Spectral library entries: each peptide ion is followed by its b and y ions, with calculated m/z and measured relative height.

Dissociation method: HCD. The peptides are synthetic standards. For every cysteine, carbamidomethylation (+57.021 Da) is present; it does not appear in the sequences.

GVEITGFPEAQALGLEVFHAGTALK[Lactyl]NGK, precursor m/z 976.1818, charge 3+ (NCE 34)
147.113 (7) <y1>
157.097 (86) <b2>
204.134 (10) <y2>
286.140 (100) <b3>
318.177 (38) <y3>
399.224 (21) <b4>
466.264 (3) <y9++>
500.271 (12) <b5>
518.293 (32) <y4>
534.793 (4) <y10++>
557.293 (7) <b6>
631.377 (15) <y5>
702.414 (13) <y6>
704.361 (10) <b7>
803.462 (7) <y7>
807.436 (9) <y15++>
860.484 (36) <y8>
863.978 (6) <y16++>
899.497 (11) <y17++>
931.521 (39) <y9>
963.526 (9) <y18++>
999.044 (13) <y19++>
1063.566 (6) <y20++>
1068.580 (49) <y10>
1112.092 (71) <y21++>
1185.626 (8) <y22++>
1214.137 (5) <y23++>
1215.648 (42) <y11>
1264.661 (9) <y24++>
1314.716 (23) <y12>
1443.759 (28) <y13>
1556.843 (13) <y14>
1613.865 (59) <y15>
1726.949 (23) <y16>
1797.986 (14) <y17>

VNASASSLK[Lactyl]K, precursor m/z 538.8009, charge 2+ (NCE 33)
147.113 (12) <y1>
214.119 (90) <b2>
285.156 (23) <b3>
347.229 (51) <y2>
353.211 (1) <y6++>
372.188 (3) <b4>
396.727 (1) <y7++>
443.225 (1) <b5>
460.313 (13) <y3>
489.267 (3) <y9++>
547.345 (22) <y4>
634.377 (56) <y5>
705.414 (66) <y6>
730.373 (1) <b8>
792.446 (87) <y7>
863.483 (100) <y8>
977.526 (41) <y9>

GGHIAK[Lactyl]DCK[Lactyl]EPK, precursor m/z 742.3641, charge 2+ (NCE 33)
147.113 (7) <y1>
244.166 (47) <y2>
252.109 (100) <b3>
365.193 (26) <b4>
373.208 (4) <y3>
376.190 (1) <b7++>
436.230 (17) <b5>
573.324 (4) <y4>
636.346 (11) <b6>
669.311 (1) <b11++>
713.853 (12) <y11++>
751.373 (8) <b7>
1111.520 (1) <b9>

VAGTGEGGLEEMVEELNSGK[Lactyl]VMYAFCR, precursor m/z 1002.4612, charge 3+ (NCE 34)
171.113 (28) <b2>
175.119 (80) <y1>
228.134 (36) <b3>
329.182 (17) <b4>
386.203 (11) <b5>
515.246 (21) <b6>
572.267 (8) <b7>
629.289 (11) <b8>
742.373 (21) <b9>
871.416 (37) <b10>
1000.458 (100) <b11>
1030.478 (5) <b20++>
1131.499 (87) <b12>
1203.565 (73) <y9>
1230.567 (30) <b13>
1359.610 (18) <b14>
1416.132 (46) <b26++>
1418.135 (18) <y25++>
1488.652 (21) <b15>
1601.736 (5) <b16>
1859.833 (7) <b19>

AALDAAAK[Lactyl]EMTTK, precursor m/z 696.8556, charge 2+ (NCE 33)
143.081 (55) <b2>
147.113 (96) <y1>
256.166 (19) <b3>
349.208 (27) <y3>
371.193 (35) <b4>
440.726 (12) <y7++>
442.230 (28) <b5>
480.249 (32) <y4>
609.291 (43) <y5>
784.420 (60) <b8>
809.407 (65) <y6>
880.444 (100) <y7>
951.482 (89) <y8>
1022.519 (44) <y9>
1137.546 (64) <y10>

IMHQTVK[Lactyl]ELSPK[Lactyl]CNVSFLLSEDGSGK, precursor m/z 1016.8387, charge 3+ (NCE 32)
147.113 (15) <y1>
204.134 (12) <y2>
245.132 (2) <b2>
291.166 (14) <y3>
340.148 (3) <y7++>
348.188 (39) <y4>
382.191 (7) <b3>
455.744 (6) <b7++>
463.215 (21) <y5>
510.249 (13) <b4>
520.266 (25) <b8++>
570.283 (6) <y11++>
576.808 (7) <b9++>
592.257 (16) <y6>
611.297 (11) <b5>
620.324 (13) <b10++>
668.850 (3) <b11++>
676.838 (2) <y13++>
679.289 (67) <y7>
710.365 (24) <b6>
756.854 (1) <y14++>
768.908 (2) <b12++>
792.373 (55) <y8>
856.912 (1) <y15++>
905.438 (3) <y16++>
910.482 (28) <b7>
955.479 (2) <b15++>
998.995 (1) <b16++>
1005.496 (2) <y18++>
1039.524 (48) <b8>
1052.526 (27) <y10>
1070.017 (8) <y19++>
1139.558 (100) <y11>
1152.608 (30) <b9>
1170.075 (16) <y20++>
1238.626 (14) <y12>
1239.640 (60) <b10>
1270.133 (16) <y22++>
1336.693 (4) <b11>
1352.669 (16) <y13>
1423.191 (2) <b24++>
1536.809 (4) <b12>